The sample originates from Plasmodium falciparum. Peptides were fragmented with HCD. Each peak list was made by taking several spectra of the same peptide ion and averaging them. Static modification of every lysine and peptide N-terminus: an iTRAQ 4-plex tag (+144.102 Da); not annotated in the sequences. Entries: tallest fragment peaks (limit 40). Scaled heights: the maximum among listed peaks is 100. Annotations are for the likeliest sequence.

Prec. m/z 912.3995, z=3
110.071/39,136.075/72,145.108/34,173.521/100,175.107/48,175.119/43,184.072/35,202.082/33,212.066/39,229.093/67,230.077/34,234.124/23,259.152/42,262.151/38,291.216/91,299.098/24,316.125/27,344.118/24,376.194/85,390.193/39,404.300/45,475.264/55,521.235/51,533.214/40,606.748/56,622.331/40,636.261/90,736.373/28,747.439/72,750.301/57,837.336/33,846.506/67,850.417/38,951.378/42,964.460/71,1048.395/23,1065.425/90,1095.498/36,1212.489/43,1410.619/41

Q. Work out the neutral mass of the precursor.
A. M = (m/z − 1.00728) × 3 = 2734.177 Da.

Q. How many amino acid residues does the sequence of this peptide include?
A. 22 residues long.

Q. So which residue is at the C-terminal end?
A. Arginine, written R.

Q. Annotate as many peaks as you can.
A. 175.119 y1 +R | 262.151 y2 +S | 376.194 y3 +N | 475.264 y4 +V | 622.331 y5 +F | 736.373 y6 +N | 850.417 y7 +N | 964.460 y8 +N | 1095.498 y9 +M | 1410.619 y12 +SNN | 259.152 b1 +N | 390.193 b2 +M | 521.235 b3 +M | 636.261 b4 +D | 750.301 b5 +N | 837.336 b6 +S | 951.378 b7 +N | 1065.425 b8 +N | 1212.489 b9 +F | 1048.395 b8-NH3 | 184.072 int. NS-H2O | 202.082 int. NS | 229.093 int. NN | 230.077 int. DN | 316.125 int. NSN | 145.108 cleaved tag

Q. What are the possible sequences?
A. NMMDNSNNFISNNMNNNFVNSR
Match confidence: very high, 99%

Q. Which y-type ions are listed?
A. y1, y2, y3, y4, y5, y6, y7, y8, y9 and y12.

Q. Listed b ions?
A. b1, b2, b3, b4, b5, b6, b7, b8 and b9.

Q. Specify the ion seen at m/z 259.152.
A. Ion b1 is the peak at m/z 259.152: the first residue (N), charge 1+.